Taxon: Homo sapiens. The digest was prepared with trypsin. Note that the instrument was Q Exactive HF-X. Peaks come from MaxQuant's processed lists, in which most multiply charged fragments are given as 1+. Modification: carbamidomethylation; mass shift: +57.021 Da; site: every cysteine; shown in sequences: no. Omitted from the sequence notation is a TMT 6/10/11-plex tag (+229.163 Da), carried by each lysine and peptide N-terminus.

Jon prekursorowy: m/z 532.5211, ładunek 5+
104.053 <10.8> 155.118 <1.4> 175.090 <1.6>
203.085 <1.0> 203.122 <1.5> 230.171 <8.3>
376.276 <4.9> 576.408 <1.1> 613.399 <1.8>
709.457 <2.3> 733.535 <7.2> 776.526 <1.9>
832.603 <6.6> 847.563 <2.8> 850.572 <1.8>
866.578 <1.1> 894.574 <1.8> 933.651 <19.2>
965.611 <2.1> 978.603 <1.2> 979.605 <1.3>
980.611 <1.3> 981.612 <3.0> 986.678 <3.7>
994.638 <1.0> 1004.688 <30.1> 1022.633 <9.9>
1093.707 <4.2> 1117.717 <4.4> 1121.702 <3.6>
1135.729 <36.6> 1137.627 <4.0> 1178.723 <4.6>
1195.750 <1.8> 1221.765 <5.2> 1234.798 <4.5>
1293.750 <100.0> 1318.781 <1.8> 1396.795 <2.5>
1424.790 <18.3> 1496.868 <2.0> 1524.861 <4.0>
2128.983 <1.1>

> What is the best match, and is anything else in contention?
LNRLPAAGVGDMVMATVKK (confidence 0.99)

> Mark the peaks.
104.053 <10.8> [Imm-M] 155.118 <1.4> [?] 175.090 <1.6> [internal MA-CO]
203.085 <1.0> [internal MA] 203.122 <1.5> [?] 230.171 <8.3> [cleaved tag]
376.276 <4.9> [y1] 576.408 <1.1> [?] 613.399 <1.8> [b3]
709.457 <2.3> [b4-NH3] 733.535 <7.2> [y2] 776.526 <1.9> [?]
832.603 <6.6> [y3] 847.563 <2.8> [?] 850.572 <1.8> [?]
866.578 <1.1> [a6] 894.574 <1.8> [b6] 933.651 <19.2> [y4]
965.611 <2.1> [b7] 978.603 <1.2> [?] 979.605 <1.3> [?]
980.611 <1.3> [?] 981.612 <3.0> [?] 986.678 <3.7> [y5-H2O]
994.638 <1.0> [a8] 1004.688 <30.1> [y5] 1022.633 <9.9> [b8]
1093.707 <4.2> [a9] 1117.717 <4.4> [y6-H2O] 1121.702 <3.6> [b9]
1135.729 <36.6> [y6] 1137.627 <4.0> [?] 1178.723 <4.6> [b10]
1195.750 <1.8> [?] 1221.765 <5.2> [?] 1234.798 <4.5> [y7]
1293.750 <100.0> [b11] 1318.781 <1.8> [?] 1396.795 <2.5> [a12]
1424.790 <18.3> [b12] 1496.868 <2.0> [?] 1524.861 <4.0> [?]
2128.983 <1.1> [?]

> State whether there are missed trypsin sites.
The number of missed sites is 2: after R3 and K18.

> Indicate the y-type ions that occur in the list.
y1, y2, y3, y4, y5, y6 and y7.

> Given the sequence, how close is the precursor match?
The theoretical value, m/z 532.5211, yields a relative error of -0.1 ppm.

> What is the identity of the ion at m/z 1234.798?
m/z: 1234.798 | Ion: y7 | Description: the last 7 residues (VMATVKK), charge 1+